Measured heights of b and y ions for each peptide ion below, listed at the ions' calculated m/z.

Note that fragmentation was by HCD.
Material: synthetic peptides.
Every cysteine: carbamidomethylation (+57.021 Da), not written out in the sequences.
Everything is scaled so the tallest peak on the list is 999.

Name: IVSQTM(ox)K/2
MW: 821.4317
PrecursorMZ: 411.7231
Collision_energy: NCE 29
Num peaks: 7
147.113 155 y_1+
213.160 215 b_2+
294.148 114 y_2+
395.196 209 y_3+
523.254 22 y_4+
610.286 999 y_5+
709.355 281 y_6+

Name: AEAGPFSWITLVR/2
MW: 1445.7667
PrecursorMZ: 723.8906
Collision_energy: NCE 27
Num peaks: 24
175.119 173 y_1+
201.087 426 b_2+
272.124 143 b_3+
274.187 142 y_2+
329.146 153 b_4+
387.271 110 y_3+
426.198 19 b_5+
488.319 414 y_4+
559.821 999 y_9++
573.267 116 b_6+
588.332 407 y_10++
601.403 449 y_5+
623.851 760 y_11++
660.299 49 b_7+
688.372 50 y_12++
787.482 549 y_6+
846.378 18 b_8+
874.515 732 y_7+
959.462 50 b_9+
1021.583 200 y_8+
1118.636 687 y_9+
1173.594 20 b_11+
1175.657 462 y_10+
1246.694 386 y_11+

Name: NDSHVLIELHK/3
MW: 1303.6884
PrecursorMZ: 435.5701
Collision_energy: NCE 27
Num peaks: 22
147.113 191 y_1+
199.132 79 y_3++
230.077 102 b_2+
263.653 86 y_4++
277.122 40 b_5++
284.172 340 y_2+
320.195 130 y_5++
376.737 77 y_6++
397.256 398 y_3+
426.271 50 y_7++
454.168 150 b_4+
494.801 280 y_8++
526.298 999 y_4+
538.317 467 y_9++
553.237 167 b_5+
595.830 610 y_10++
639.382 580 y_5+
666.321 184 b_6+
752.466 404 y_6+
779.405 42 b_7+
851.535 216 y_7+
908.447 30 b_8+

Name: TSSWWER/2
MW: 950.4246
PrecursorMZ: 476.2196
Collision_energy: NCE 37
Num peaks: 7
175.119 728 y_1+
189.087 267 b_2+
304.162 276 y_2+
490.241 961 y_3+
676.320 617 y_4+
763.352 999 y_5+
850.384 358 y_6+